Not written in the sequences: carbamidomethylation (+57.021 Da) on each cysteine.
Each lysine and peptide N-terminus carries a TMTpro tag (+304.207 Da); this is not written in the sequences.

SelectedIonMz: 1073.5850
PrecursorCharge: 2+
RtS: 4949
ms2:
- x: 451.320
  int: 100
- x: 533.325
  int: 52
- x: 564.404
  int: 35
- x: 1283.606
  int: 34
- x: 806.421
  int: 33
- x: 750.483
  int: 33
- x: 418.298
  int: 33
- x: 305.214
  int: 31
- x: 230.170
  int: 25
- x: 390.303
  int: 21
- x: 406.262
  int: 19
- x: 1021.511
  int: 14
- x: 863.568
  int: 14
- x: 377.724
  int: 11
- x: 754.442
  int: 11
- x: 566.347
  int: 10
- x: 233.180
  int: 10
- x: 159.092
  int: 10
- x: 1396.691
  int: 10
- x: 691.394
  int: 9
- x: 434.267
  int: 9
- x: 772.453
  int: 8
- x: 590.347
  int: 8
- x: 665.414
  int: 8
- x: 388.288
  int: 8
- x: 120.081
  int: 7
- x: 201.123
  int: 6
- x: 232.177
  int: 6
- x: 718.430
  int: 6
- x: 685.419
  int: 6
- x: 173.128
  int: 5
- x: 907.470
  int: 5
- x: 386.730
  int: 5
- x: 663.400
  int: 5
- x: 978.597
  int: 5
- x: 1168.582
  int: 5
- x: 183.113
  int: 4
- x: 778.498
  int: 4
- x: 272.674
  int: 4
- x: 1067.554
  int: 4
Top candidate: LDGTDTNFDIWIK (very strong, 99%)
Modifications: only the fixed ones
Calculated mass: 2145.1603 Da
Share of listed intensity explained: 73%
Backbone bonds with an ion: 12 of 12
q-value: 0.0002
Protein match: Protein SGT1 homolog (Sugt1, B0BN85)
Position in protein: 108-120
Species: Rattus norvegicus
Assignments: immonium F = 120.081; immonium W = 159.092; intact tag = 305.214; a1 = 390.303; b1 = 418.298; y1 = 451.320; b2 = 533.325; y2 = 564.404; b3 = 590.347; a4 = 663.400; b4 = 691.394; y3 = 750.483; b5 = 806.421; y4 = 863.568; b6 = 907.470; y5 = 978.597; b7 = 1021.511; b8 = 1168.582; b9 = 1283.606; b10 = 1396.691

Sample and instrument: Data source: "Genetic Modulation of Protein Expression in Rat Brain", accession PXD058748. The sample comes from Rattus norvegicus. Protease used: trypsin. Recorded with HCD fragmentation (instrument: Orbitrap Fusion).